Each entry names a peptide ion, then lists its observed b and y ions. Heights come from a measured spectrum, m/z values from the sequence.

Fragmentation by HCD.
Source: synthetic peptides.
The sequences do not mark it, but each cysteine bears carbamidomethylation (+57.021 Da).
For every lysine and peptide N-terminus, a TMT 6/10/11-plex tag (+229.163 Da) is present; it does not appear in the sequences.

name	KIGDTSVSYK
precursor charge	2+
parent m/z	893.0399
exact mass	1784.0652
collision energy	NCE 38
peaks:
peak(376.276, 719) <y1>
peak(530.824, 100) <b6++>
peak(539.339, 330) <y2>
peak(580.358, 40) <b7++>
peak(587.428, 879) <b1>
peak(623.874, 60) <b8++>
peak(626.371, 599) <y3>
peak(700.512, 290) <b2>
peak(725.440, 110) <y4>
peak(757.534, 60) <b3>
peak(812.472, 130) <y5>
peak(872.561, 999) <b4>
peak(913.519, 589) <y6>
peak(973.608, 140) <b5>
peak(1028.546, 70) <y7>
peak(1060.640, 210) <b6>
peak(1085.568, 320) <y8>
peak(1159.709, 180) <b7>
peak(1198.652, 290) <y9>
peak(1246.741, 160) <b8>
peak(1409.804, 50) <b9>

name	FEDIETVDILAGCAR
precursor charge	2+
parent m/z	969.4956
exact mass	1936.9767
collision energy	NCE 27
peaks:
peak(175.119, 130) <y1>
peak(246.156, 50) <y2>
peak(377.239, 220) <b1>
peak(406.187, 30) <y3>
peak(463.208, 100) <y4>
peak(506.281, 280) <b2>
peak(534.245, 90) <y5>
peak(621.308, 999) <b3>
peak(647.329, 100) <y6>
peak(734.392, 190) <b4>
peak(760.413, 809) <y7>
peak(863.435, 250) <b5>
peak(875.440, 140) <y8>
peak(964.482, 110) <b6>
peak(974.509, 80) <y9>
peak(1063.551, 100) <b7>
peak(1075.556, 160) <y10>
peak(1178.578, 430) <b8>
peak(1204.599, 140) <y11>
peak(1291.662, 70) <b9>
peak(1317.683, 390) <y12>
peak(1404.746, 50) <b10>
peak(1432.710, 90) <y13>
peak(1475.783, 40) <b11>
peak(1561.753, 60) <y14>

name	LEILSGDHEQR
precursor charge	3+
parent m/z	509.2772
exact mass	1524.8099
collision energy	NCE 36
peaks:
peak(175.119, 230) <y1>
peak(285.143, 230) <y4++>
peak(303.178, 260) <y2>
peak(342.657, 70) <y5++>
peak(343.254, 160) <b1>
peak(371.167, 80) <y6++>
peak(414.683, 150) <y7++>
peak(432.220, 210) <y3>
peak(471.225, 30) <y8++>
peak(472.297, 999) <b2>
peak(569.279, 380) <y4>
peak(585.381, 869) <b3>
peak(612.327, 20) <b9++>
peak(684.306, 50) <y5>
peak(698.465, 180) <b4>
peak(741.327, 200) <y6>
peak(785.497, 20) <b5>
peak(828.359, 549) <y7>
peak(941.444, 70) <y8>
peak(957.545, 140) <b7>

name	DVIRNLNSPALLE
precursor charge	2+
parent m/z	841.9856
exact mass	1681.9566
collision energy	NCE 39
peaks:
peak(148.060, 190) <y1>
peak(261.145, 280) <y2>
peak(345.197, 470) <b1>
peak(374.229, 20) <y3>
peak(444.266, 260) <b2>
peak(445.266, 20) <y4>
peak(470.793, 60) <b6++>
peak(527.814, 270) <b7++>
peak(542.318, 60) <y5>
peak(557.350, 629) <b3>
peak(571.330, 370) <b8++>
peak(619.856, 440) <b9++>
peak(620.356, 150) <y11++>
peak(629.350, 10) <y6>
peak(655.375, 999) <b10++>
peak(711.917, 280) <b11++>
peak(713.451, 40) <b4>
peak(768.459, 60) <b12++>
peak(827.494, 30) <b5>
peak(940.578, 20) <b6>
peak(1054.621, 60) <b7>
peak(1126.621, 30) <y10>
peak(1141.653, 60) <b8>
peak(1238.705, 30) <b9>
peak(1239.706, 30) <y11>
peak(1309.743, 90) <b10>
peak(1338.774, 70) <y12>
peak(1422.827, 20) <b11>